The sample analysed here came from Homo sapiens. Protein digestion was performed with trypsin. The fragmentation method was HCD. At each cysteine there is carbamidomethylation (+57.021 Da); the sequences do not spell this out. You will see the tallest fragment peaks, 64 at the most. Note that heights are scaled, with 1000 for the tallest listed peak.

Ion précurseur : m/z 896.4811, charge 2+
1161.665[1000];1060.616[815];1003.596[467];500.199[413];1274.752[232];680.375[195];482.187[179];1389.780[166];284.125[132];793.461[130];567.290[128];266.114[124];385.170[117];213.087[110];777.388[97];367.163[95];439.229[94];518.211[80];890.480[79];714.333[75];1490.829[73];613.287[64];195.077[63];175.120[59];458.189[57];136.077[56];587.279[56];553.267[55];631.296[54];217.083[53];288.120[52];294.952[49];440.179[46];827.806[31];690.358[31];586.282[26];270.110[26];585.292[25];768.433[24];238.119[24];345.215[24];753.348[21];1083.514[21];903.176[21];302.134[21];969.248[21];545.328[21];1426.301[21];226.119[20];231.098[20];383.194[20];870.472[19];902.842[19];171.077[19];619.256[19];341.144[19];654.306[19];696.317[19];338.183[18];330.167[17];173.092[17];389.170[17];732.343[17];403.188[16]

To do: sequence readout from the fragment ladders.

For the precursor at m/z 896.4811 in charge state 2+, the neutral mass is 1790.948 Da.

For the y series, read from the C-terminus and start from water plus a proton (19.018):
y1 175.120: +156.102 = R
y2 338.183: +163.063 = Y
y3 439.229: +101.046 = T
y4 567.290: +128.061 = Q
y5 680.375: +113.085 = L/I
y6 793.461: +113.086 = L/I
y8 1003.596: +210.135 = a gap that fits L/I + P (order open)
y9 1060.616: +57.020 = G
y10 1161.665: +101.049 = T
y11 1274.752: +113.087 = L/I
y12 1389.780: +115.028 = D
y13 1490.829: +101.049 = T
End of the y ladder to MH+: 301.13 = a gap that fits D + W (order open)

b series, read from the N-terminus, beginning at a proton (1.007):
b2 231.098: +230.091 = a gap that fits E + T, or M + V (order open)
b3 302.134: +71.036 = A
b4 403.188: +101.054 = T
b5 518.211: +115.023 = D
b6 631.296: +113.085 = L/I
b7 732.343: +101.047 = T

Together the steps give [gap 230.091]ATDLTG[gap 210.135]LLQTYR, with each open stretch written as its mass. Read L as L or I.

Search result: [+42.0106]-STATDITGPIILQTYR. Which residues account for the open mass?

The gap of 230.091 is [+42.0106]-ST, calculated 230.090.
The gap of 210.135 is PI, calculated 210.137.
Calculated mass 1790.941 Da; observed 1790.948 Da.

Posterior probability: 99%
Ions assigned:
- 136.077: Y immonium
- 173.092: TA internal
- 175.120: y1
- 213.087: b2-H2O
- 217.083: TD internal
- 231.098: b2
- 270.110: ATD-H2O internal
- 284.125: b3-H2O
- 288.120: ATD internal
- 302.134: b3
- 330.167: TDI internal
- 338.183: y2
- 385.170: b4-H2O
- 389.170: TATD internal
- 403.188: b4
- 439.229: y3
- 500.199: b5-H2O
- 518.211: b5
- 567.290: y4
- 613.287: b6-H2O
- 631.296: b6
- 680.375: y5
- 714.333: b7-H2O
- 732.343: b7
- 793.461: y6
- 1003.596: y8
- 1060.616: y9
- 1161.665: y10
- 1274.752: y11
- 1389.780: y12
- 1490.829: y13